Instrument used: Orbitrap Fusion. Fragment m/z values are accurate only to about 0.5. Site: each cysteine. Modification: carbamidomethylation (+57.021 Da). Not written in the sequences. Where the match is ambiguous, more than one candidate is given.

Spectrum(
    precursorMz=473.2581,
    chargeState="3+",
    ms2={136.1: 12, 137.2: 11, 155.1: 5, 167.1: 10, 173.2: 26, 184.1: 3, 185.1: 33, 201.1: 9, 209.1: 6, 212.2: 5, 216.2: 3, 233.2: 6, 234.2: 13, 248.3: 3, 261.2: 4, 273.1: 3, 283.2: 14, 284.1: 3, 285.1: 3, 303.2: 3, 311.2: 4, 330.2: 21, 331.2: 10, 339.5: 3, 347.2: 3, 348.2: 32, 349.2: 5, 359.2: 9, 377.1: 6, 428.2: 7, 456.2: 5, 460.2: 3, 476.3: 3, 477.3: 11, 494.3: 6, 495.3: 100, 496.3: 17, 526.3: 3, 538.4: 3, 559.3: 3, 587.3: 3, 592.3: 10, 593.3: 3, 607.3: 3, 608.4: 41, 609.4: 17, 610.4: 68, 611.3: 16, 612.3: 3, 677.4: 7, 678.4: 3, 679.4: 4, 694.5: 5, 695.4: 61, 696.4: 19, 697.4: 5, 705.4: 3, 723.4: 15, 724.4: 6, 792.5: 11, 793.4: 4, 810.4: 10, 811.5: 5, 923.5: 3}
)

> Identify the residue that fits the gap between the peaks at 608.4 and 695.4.
The difference is 87.0, which corresponds to serine (S), residue mass 87.0.

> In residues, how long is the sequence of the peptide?
Residues: 12.

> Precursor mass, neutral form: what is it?
1416.752 Da = 3 × (m/z − 1.00728).

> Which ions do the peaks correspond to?
Imm-Y = 136.1; y1-18 = 167.1; y1 = 185.1; b2-18 = 216.2; b2 = 234.2; b3-18 = 273.1; b4-18 or y2-18 = 330.2; y2 or b4 = 348.2; b5-18 or y3-18 = 477.3; y3 or b5 = 495.3; b6-18 = 592.3; y4 = 608.4; y4 13C = 609.4; b6 = 610.4; b6 13C = 611.3; y5-18 = 677.4; y5 = 695.4; y5 13C = 696.4; b7-18 = 705.4; b7 = 723.4; b7 13C = 724.4; b8-18 = 792.5; b8 = 810.4; b8 13C = 811.5

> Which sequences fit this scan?
K[+8.0142]PGGFDISLFYR[+10.0083]
Estimated probability: 0.99